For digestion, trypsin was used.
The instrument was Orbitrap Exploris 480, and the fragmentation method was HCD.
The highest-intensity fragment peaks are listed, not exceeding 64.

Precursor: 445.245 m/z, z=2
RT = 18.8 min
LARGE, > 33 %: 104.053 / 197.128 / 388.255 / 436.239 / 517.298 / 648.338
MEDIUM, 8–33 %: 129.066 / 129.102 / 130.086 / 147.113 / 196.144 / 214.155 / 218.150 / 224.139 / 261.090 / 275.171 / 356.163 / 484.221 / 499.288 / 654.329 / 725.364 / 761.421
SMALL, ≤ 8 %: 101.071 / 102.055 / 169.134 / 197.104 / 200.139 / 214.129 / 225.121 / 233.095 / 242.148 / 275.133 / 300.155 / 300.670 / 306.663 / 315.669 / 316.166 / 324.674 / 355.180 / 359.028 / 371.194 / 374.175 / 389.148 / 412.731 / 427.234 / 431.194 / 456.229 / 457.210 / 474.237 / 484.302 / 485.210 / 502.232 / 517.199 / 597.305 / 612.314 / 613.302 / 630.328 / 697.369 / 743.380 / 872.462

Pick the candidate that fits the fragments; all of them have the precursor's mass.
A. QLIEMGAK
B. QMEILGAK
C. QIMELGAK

Select C (QIMELGAK). The b and y ion matches total 8 for A, 8 for B and 11 for C.

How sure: 99%
Assignments: a1 at 101.071, imm(E) at 102.055, imm(M) at 104.053, int. GA at 129.066, y1-H2O at 129.102, y1-NH3 at 130.086, y1 at 147.113, y2-H2O at 200.139, a2 at 214.155, y2 at 218.150, b2-H2O at 224.139, b2-NH3 at 225.121, int. ME-CO at 233.095, b2 at 242.148, int. ME at 261.090, y3 at 275.171, int. ELG at 300.155, y6-H2O^2 at 315.669, y6^2 at 324.674, b3-H2O at 355.180, b3-NH3 at 356.163, int. ELGA at 371.194, int. IME at 374.175, y4 at 388.255, int. MELG at 431.194, p-H2O^2 at 436.239, a4 at 474.237, b4-H2O at 484.221, b4-NH3 at 485.210, y5-H2O at 499.288, b4 at 502.232, y5 at 517.298, b5-H2O at 597.305, y6-H2O at 630.328, y6 at 648.338, b6-H2O at 654.329, b7-H2O at 725.364, b7 at 743.380, y7 at 761.421